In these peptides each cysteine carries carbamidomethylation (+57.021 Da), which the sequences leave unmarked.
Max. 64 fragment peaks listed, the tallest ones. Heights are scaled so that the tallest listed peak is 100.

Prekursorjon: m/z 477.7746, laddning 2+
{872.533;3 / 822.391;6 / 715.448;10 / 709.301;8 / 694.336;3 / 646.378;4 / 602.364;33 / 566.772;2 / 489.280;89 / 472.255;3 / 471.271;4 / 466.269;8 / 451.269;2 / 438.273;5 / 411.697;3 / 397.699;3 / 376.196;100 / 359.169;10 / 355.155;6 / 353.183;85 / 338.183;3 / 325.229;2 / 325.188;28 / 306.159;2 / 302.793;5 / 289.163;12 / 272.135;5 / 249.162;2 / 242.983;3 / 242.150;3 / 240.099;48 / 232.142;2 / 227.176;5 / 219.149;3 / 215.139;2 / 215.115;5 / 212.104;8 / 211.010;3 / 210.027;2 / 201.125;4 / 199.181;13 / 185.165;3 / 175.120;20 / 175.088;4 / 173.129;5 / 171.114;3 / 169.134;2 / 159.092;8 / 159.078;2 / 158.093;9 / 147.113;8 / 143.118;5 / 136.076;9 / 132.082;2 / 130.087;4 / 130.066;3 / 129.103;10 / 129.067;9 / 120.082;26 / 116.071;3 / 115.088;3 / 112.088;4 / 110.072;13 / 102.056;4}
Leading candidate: (-17.03)-QQLLISGGR 0.99
Modifications: cyclisation to pyroglutamate on the N-terminus
Chemical formula: C41H71N13O13
Monoisotopic mass: 953.5294 Da
Precursor error: +5.5 ppm
Intensity explained: 73%
Cleavages seen: 7 of 8
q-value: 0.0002
Neutral mass: 953.535 Da
Matched peaks:
* 112.088 = R-NH3 immonium
* 158.093 = y1-NH3
* 173.129 = IS-CO internal
* 175.120 = y1
* 199.181 = LL-CO internal
* 201.125 = IS internal
* 212.104 = a2
* 215.115 = y2-NH3
* 227.176 = LL internal
* 232.142 = y2
* 240.099 = b2
* 242.150 = QL internal
* 272.135 = y3-NH3
* 289.163 = y3
* 325.188 = a3
* 353.183 = b3
* 359.169 = y4-NH3
* 376.196 = y4
* 438.273 = a4
* 466.269 = b4
* 471.271 = y5-H2O
* 472.255 = y5-NH3
* 489.280 = y5
* 602.364 = y6
* 715.448 = y7

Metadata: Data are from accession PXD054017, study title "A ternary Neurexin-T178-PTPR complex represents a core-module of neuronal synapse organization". Organisms in this study: Mus musculus and Rattus norvegicus. The protease used was trypsin. The fragments were produced by HCD.